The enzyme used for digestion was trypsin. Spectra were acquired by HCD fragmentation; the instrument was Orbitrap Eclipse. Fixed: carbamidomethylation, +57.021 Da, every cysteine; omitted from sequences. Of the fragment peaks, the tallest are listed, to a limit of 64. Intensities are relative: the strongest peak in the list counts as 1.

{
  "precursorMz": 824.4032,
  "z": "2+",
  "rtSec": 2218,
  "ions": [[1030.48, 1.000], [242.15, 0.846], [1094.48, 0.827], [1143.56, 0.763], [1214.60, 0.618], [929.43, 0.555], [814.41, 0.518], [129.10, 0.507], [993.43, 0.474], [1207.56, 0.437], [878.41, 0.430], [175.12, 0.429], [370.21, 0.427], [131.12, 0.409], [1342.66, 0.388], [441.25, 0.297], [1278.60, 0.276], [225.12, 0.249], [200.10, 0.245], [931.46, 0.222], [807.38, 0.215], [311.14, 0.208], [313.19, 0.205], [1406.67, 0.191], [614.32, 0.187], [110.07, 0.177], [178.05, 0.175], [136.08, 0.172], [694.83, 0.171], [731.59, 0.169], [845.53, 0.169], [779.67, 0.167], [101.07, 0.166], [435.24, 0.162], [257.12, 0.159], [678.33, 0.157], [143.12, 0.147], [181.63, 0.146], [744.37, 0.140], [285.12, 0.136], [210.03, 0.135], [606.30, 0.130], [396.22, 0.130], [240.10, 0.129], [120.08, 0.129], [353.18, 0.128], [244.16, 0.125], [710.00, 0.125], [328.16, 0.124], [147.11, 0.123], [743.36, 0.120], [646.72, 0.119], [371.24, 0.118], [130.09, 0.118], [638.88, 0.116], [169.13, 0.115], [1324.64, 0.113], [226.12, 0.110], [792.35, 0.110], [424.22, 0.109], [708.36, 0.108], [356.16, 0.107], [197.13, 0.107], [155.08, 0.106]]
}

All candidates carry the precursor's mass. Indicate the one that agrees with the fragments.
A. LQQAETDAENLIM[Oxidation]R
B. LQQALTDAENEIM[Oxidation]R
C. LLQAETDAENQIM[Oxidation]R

B, that is, LQQALTDAENEIM[Oxidation]R.

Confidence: firm, 99%
Peak identities: 1030.48 is y(9)-CH4SO, 242.15 is b(2), 1094.48 is y(9), 1143.56 is y(10)-CH4SO, 1214.60 is y(11)-CH4SO, 929.43 is y(8)-CH4SO, 814.41 is y(7)-CH4SO, 993.43 is y(8), 1207.56 is y(10), 878.41 is y(7), 175.12 is y(1), 370.21 is b(3), 1342.66 is y(12)-CH4SO, 441.25 is b(4), 1278.60 is y(11), 225.12 is b(2)-NH3, 313.19 is internal-QAL, 1406.67 is y(12), 694.83 is y(12)-H2O²⁺, 101.07 is imm. Q, 435.24 is y(3), 678.33 is y(5), 353.18 is b(3)-NH3, 328.16 is internal-QQA, 743.36 is y(6)-CH4SO, 371.24 is y(3)-CH4SO, 424.22 is b(4)-NH3